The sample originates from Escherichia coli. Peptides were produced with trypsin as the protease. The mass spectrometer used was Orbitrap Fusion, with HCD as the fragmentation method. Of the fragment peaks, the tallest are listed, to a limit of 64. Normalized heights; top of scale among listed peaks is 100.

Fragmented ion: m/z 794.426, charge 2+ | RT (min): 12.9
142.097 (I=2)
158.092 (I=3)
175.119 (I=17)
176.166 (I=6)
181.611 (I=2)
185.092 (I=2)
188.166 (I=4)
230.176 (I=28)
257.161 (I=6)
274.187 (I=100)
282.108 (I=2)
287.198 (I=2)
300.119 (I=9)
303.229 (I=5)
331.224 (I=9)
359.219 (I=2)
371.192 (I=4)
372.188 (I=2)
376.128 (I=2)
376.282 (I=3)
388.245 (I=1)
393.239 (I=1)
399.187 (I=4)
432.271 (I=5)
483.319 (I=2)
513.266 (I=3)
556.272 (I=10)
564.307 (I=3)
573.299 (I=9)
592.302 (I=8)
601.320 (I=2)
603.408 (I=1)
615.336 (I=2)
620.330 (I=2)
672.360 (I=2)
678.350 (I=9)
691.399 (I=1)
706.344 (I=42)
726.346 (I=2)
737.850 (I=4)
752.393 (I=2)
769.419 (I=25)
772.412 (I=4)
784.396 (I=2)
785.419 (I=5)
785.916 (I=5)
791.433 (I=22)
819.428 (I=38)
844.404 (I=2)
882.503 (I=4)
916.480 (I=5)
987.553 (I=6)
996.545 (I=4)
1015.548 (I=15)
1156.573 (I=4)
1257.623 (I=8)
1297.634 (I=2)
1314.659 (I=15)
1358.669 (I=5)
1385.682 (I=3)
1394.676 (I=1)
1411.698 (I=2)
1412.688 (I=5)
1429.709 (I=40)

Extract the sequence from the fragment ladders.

Precursor (2+) at m/z 794.426: neutral mass 1586.837 Da.

y fragments, read from the C-terminus, starting with one water and one proton (19.018):
y1 175.119: +156.101 = R
y2 274.187: +99.068 = V
y? 573.299: +299.112 = unidentified residues
y? 672.360: +99.061 = V
y? 769.419: +97.059 = P
y? 882.503: +113.084 = L/I
y? 996.545: +114.042 = N
y? 1156.573: +160.028 = C(+57.02)
y? 1257.623: +101.050 = T
MH+ - last y ion: 330.22 = T with the terminal +229.16

The b ladder begins at 1.007 (a proton) and is read from the N-terminus:
b1 331.224: +330.217 = T with the terminal +229.16
b2 432.271: +101.047 = T
b3 592.302: +160.031 = C(+57.02)
b4 706.344: +114.042 = N
b5 819.428: +113.084 = L/I
b6 916.480: +97.052 = P
b7 1015.548: +99.068 = V
b? 1314.659: +299.111 = unidentified residues
Delta (MH+ - H2O - last b): 255.18 = a gap, perhaps R + V

These steps get as far as [TMT6plex]-TTC[Carbamidomethyl]NLPV[gap 299.111]VR, leaving the gaps open. Each L may be isoleucine.

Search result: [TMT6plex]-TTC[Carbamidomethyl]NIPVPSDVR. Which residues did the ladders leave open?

299.111 Da is PSD, whose residues add up to 299.112.
The peptide's calculated mass is 1586.829 Da.

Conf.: high
Annotated peaks: 175.119 -> y(1), 274.187 -> y(2), 573.299 -> y(5), 672.360 -> y(6), 769.419 -> y(7), 882.503 -> y(8), 996.545 -> y(9), 1156.573 -> y(10), 1257.623 -> y(11), 331.224 -> b(1), 432.271 -> b(2), 592.302 -> b(3), 706.344 -> b(4), 819.428 -> b(5), 916.480 -> b(6), 1015.548 -> b(7), 1314.659 -> b(10), 158.092 -> y(1)-NH3, 257.161 -> y(2)-NH3, 372.188 -> y(3)-NH3, 556.272 -> y(5)-NH3, 752.393 -> y(7)-NH3, 1297.634 -> b(10)-NH3, 303.229 -> a(1), 564.307 -> a(3), 987.553 -> a(7), 785.419 -> precursor-H2O²⁺, 785.916 -> precursor-NH3²⁺, 185.092 -> int(PS), 282.108 -> int(PSD-H2O), 300.119 -> int(PSD), 376.128 -> int(TC[Carbamidomethyl]N), 399.187 -> int(VPSD)